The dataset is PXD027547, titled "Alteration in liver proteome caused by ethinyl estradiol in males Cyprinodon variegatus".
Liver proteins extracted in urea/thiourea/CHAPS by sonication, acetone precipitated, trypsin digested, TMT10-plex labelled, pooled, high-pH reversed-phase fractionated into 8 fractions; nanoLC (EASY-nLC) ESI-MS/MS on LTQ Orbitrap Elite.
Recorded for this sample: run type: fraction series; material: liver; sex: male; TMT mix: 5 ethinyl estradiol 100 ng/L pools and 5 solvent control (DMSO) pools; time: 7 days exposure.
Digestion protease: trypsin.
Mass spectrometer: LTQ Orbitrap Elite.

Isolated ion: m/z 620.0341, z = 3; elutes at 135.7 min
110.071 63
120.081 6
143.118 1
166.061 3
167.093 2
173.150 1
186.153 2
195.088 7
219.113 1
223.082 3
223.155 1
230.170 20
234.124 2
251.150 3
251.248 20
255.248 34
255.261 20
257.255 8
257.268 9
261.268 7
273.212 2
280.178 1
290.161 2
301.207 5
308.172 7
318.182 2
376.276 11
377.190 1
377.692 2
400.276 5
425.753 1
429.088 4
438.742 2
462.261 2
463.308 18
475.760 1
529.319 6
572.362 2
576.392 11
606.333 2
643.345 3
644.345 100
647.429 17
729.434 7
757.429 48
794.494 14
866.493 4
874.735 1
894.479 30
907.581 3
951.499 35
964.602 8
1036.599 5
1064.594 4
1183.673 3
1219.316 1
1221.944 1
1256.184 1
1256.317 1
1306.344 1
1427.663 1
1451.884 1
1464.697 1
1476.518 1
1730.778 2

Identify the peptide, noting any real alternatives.
  [+229.1629]-AVEDIHGLFALSK[+229.1629], 99%

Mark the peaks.
110.071 = imm H | 120.081 = imm F | 167.093 = int HG-CO | 195.088 = int HG | 219.113 = int FA | 223.155 = y2-H2O 2+ | 230.170 = intact tag | 251.150 = int IH | 273.212 = a1 | 301.207 = b1 | 308.172 = int IHG | 318.182 = int GLF | 376.276 = y1 | 400.276 = b2 | 438.742 = b6-H2O 2+ | 463.308 = y2 | 529.319 = b3 | 576.392 = y3 | 606.333 = b9 2+ | 644.345 = b4 | 647.429 = y4 | 729.434 = a5 | 757.429 = b5 | 794.494 = y5 | 866.493 = a6 | 894.479 = b6 | 907.581 = y6 | 964.602 = y7 | 1036.599 = a8 | 1064.594 = b8

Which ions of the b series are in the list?
b1, b2, b3, b4, b5, b6, b8 and b9.

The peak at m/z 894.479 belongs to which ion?
The peak at m/z 894.479 is the ion b6, which here means the first 6 residues (AVEDIH), charge 1+.

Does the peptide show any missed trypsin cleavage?
Missed cleavages: none.